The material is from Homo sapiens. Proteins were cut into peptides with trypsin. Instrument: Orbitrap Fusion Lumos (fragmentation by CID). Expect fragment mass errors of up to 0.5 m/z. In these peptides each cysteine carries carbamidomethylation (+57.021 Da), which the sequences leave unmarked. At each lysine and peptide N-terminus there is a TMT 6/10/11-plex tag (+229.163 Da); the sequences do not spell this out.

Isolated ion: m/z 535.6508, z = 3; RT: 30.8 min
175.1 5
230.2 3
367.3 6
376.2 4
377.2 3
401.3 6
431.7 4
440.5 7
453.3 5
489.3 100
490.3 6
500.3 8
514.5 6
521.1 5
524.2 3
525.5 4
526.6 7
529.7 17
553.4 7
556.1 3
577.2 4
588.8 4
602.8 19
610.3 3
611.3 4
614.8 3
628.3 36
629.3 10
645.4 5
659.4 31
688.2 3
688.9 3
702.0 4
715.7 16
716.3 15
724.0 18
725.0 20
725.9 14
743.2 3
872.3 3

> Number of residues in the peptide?
11 residues in total.

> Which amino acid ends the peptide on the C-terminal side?
Arginine, written R.

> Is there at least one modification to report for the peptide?
No reportable modification.

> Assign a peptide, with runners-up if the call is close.
FLSREDQVILR
Confidence: near certain

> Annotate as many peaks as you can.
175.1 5 y1
230.2 3 ?
367.3 6 ?
376.2 4 ?
377.2 3 ?
401.3 6 y3
431.7 4 b5++
440.5 7 ?
453.3 5 ?
489.3 100 b6++
490.3 6 ?
500.3 8 y4
514.5 6 ?
521.1 5 ?
524.2 3 ?
525.5 4 ?
526.6 7 ?
529.7 17 precursor-H2O+++
553.4 7 b7++
556.1 3 ?
577.2 4 b3
588.8 4 ?
602.8 19 b8++
610.3 3 ?
611.3 4 ?
614.8 3 y10++
628.3 36 y5
629.3 10 y5 isotope
645.4 5 ?
659.4 31 b9++
688.2 3 ?
688.9 3 ?
702.0 4 ?
715.7 16 b10++
716.3 15 ?
724.0 18 ?
725.0 20 ?
725.9 14 ?
743.2 3 ?
872.3 3 ?

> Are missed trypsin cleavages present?
n = 1; after R4.

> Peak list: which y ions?
y1, y3, y4, y5 and y10.

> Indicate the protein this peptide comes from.
Epithelial splicing regulatory protein 2 (ESRP2, Q9H6T0), residues 351 to 361.

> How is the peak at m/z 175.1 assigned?
The signal at m/z 175.1 corresponds to y1, namely the last residue (R), charge 1+.